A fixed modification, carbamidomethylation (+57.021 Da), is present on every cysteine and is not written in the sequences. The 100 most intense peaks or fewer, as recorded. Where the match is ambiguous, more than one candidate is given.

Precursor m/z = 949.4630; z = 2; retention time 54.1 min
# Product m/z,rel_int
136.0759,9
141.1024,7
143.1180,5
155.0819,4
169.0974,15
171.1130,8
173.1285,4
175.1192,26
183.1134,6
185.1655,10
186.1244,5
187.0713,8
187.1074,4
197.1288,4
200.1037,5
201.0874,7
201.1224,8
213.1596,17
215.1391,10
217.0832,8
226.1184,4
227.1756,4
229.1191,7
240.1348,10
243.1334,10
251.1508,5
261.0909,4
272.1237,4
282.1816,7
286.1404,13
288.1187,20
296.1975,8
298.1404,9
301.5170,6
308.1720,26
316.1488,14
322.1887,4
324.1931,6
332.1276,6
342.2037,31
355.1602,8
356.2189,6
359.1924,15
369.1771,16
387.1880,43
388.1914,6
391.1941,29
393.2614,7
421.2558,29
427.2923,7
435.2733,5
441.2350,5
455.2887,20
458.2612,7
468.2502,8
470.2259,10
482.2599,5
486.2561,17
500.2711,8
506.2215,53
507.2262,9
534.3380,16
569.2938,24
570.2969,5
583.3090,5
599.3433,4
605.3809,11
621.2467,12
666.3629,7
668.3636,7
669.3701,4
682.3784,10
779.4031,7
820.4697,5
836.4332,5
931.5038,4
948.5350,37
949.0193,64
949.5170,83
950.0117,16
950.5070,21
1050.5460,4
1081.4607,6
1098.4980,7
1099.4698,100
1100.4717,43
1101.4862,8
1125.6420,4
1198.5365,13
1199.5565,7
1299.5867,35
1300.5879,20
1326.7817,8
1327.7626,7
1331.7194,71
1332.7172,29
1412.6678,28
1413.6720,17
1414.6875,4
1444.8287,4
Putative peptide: VTDAVITVPAYFN[Deamidated]DSER - secure, 99%
Mods: deamidation on N13
Share of listed intensity explained: 48%
Bond coverage: 11 of 16
From protein: Chaperone protein DnaK (dnaK, A0ABY6IB50)
Neutral mass: 1896.911 Da
Order not fixed by the main ion series: V1-T2, P9-F12, S15-E16
Peak assignments: 136.0759 -> imm(Y); 141.1024 -> int(PA-CO); 143.1180 -> int(AV-CO); 169.0974 -> int(PA); 171.1130 -> int(AV); 173.1285 -> a2; 175.1192 -> y1; 183.1134 -> b2-H2O; 185.1655 -> int(VI-CO); 187.0713 -> int(DA); 197.1288 -> int(VP); 201.1224 -> b2; 213.1596 -> int(VI); 215.1391 -> int(IT); 217.0832 -> int(TD); 286.1404 -> int(DAV); 288.1187 -> int(TDA); 298.1404 -> b3-H2O; 316.1488 -> b3; 359.1924 -> a4; 369.1771 -> b4-H2O; 387.1880 -> b4; 388.1914 -> b4 13C; 391.1941 -> y3; 458.2612 -> a5; 468.2502 -> b5-H2O; 486.2561 -> b5; 506.2215 -> y4; 507.2262 -> y4 13C; 599.3433 -> b6; 621.2467 -> y5; 682.3784 -> b7-H2O; 1081.4607 -> y9-H2O; 1099.4698 -> y9; 1100.4717 -> y9 13C; 1198.5365 -> y10; 1299.5867 -> y11; 1300.5879 -> y11 13C; 1412.6678 -> y12; 1413.6720 -> y12 13C; 1414.6875 -> y12 13C2

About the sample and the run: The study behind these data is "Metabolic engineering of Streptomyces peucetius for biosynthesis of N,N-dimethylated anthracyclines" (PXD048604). Organism(s): Streptomyces peucetius subsp. caesius. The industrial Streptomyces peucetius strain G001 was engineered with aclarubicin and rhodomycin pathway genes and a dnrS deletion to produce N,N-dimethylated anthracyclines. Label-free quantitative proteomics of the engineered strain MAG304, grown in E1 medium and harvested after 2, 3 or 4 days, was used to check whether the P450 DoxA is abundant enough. Protease: trypsin. The peptide ions were fragmented by HCD; the mass spectrometer was Q Exactive HF.